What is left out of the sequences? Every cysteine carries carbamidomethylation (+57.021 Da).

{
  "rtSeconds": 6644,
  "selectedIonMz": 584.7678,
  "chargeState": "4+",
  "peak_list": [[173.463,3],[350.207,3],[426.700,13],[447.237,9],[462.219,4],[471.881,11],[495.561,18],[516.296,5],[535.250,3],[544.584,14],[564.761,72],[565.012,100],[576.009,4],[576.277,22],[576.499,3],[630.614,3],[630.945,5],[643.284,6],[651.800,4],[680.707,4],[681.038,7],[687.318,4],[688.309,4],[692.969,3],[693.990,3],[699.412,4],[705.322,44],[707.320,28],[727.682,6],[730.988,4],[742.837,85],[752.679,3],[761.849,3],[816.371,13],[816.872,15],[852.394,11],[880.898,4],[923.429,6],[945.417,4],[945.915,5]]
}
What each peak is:
ion	m/z
y6^2	426.70
y3	447.24
y7^2	462.22
b12^3	471.88
b13^3	495.56
b14^3	544.58
y4	576.28
b16^3	630.61
b16^3 13C	630.95
b11^2	643.28
y5-H2O	687.32
y5	705.32
b12^2	707.32
b13^2	742.84
b14^2	816.37
b14^2 13C	816.87
y6	852.39
b15^2	880.90
y7	923.43
b16^2	945.42
b16^2 13C	945.92
Rank 1: DVLGMRHEEM[Oxidation]AQAFEEWNK
Confidence: tentative, 55%
Next best: DVLGM[Oxidation]RHEEMAQAFEEWNK, doubtful, 35%
Protein's organism: Mus musculus | Observed mass: 2335.042 Da

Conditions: Material from Mus musculus was analysed. Sample conditions: run type: fraction series; strain: C57BL/6; material: cerebellum; extract: synaptosome fraction; treatment: DSSO cross-linking; fraction: SCX fraction 19. Proteins were digested with trypsin. Spectra from LTQ Orbitrap Elite, fragmentation method CID.